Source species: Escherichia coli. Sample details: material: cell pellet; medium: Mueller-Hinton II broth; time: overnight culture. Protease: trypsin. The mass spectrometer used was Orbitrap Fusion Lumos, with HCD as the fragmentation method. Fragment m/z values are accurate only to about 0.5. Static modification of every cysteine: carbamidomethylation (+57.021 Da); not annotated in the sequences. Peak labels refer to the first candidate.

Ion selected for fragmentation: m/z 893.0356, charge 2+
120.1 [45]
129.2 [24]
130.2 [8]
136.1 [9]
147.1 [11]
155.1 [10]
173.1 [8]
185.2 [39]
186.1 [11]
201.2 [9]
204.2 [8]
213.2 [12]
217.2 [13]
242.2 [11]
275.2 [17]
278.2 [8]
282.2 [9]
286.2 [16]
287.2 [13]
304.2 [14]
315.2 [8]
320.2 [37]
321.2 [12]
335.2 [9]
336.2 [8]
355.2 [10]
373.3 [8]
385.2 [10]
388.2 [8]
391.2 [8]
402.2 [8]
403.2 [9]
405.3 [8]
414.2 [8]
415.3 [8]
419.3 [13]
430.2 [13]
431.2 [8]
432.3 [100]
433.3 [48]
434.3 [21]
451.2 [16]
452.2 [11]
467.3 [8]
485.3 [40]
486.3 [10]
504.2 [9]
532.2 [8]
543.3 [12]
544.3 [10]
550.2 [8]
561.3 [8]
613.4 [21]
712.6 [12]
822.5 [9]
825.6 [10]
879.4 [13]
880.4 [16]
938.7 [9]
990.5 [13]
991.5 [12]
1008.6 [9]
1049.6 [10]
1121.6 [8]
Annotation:
| m/z | ion |
|---|---|
| 120.1 | imm F |
| 129.2 | a2 or y1-H2O |
| 147.1 | y1 |
| 204.2 | y2 |
| 275.2 | y3 |
| 286.2 | b3-H2O |
| 304.2 | b3 |
| 373.3 | b4-H2O |
| 388.2 | y4 |
| 391.2 | b4 |
| 467.3 | y5-H2O |
| 485.3 | y5 |
| 486.3 | y5 M+1 |
| 613.4 | y6 |
| 712.6 | y7 |
| 825.6 | y8 |
| 938.7 | y9 |
Top candidate: GVFSSQLQLLVKPIAGK, 0.99
PTMs: none
Formula: C83H141N21O22
Calculated mass: 1784.0560 Da
Backbone bonds with an ion: 11 of 16
Protein's organism: Escherichia coli
Observed mass: 1784.057 Da
Residues whose order the peaks leave open: G1-F3, S5-Q8